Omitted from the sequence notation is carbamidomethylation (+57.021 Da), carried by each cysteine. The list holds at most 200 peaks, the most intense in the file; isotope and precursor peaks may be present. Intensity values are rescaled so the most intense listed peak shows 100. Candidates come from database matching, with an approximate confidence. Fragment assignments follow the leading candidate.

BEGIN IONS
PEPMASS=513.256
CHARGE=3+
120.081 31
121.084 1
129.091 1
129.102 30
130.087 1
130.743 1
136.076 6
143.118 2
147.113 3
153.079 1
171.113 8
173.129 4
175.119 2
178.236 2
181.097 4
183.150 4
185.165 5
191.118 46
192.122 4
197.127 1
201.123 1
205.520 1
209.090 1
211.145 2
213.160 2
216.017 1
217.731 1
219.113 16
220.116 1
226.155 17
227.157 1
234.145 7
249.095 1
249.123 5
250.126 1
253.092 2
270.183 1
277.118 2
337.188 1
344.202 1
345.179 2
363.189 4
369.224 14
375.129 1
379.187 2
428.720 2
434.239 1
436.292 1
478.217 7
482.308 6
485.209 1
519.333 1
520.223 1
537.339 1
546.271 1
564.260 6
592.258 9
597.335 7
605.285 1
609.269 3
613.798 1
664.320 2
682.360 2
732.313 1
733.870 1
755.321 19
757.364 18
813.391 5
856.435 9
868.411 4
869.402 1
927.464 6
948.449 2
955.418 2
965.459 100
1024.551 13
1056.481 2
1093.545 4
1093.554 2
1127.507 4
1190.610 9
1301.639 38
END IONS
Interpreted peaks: 147.113 y1 | 234.145 y2 | 363.189 y3 | 478.217 y4 | 592.258 y5 | 755.321 y6 | 868.411 y7 | 965.459 y8 | 1093.554 y9 | 1190.610 y10 | 733.870 y12(2+) | 219.113 b2 | 129.102 y1-18 | 130.087 y1-17 | 345.179 y3-18 | 1301.639 y11-18 | 191.118 a2 | 183.150 internal PI-28 | 211.145 internal PI | 226.155 internal PK | 249.123 internal FE-28 | 277.118 internal FE | 436.292 internal PKPI | 120.081 immonium F | 136.076 immonium Y | 121.084 immonium F 13C | 192.122 a2 13C | 220.116 b2 13C | 227.157 internal PK 13C | 250.126 internal FE-28 13C
Top hit: AFEPKPIYNDESK [high, 99%]
PTMs: none
Explained intensity: 69%
Bonds covered: 12 of 12
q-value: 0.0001
Protein match: Protein PTCD3 homolog, mitochondrial-like (LOC113508484, A0A7E5X4M0)
Residues: 134-146
Species: Trichoplusia ni
Residues whose order the peaks leave open: none

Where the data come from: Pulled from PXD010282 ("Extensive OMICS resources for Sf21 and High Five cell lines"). Organisms in this study: Spodoptera frugiperda and Trichoplusia ni. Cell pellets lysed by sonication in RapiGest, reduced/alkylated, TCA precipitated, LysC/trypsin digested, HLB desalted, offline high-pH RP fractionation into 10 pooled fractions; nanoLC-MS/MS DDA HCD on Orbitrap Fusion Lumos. Proteolytic enzyme: trypsin. Charge deconvolution was applied to those fragments whose charge was readable.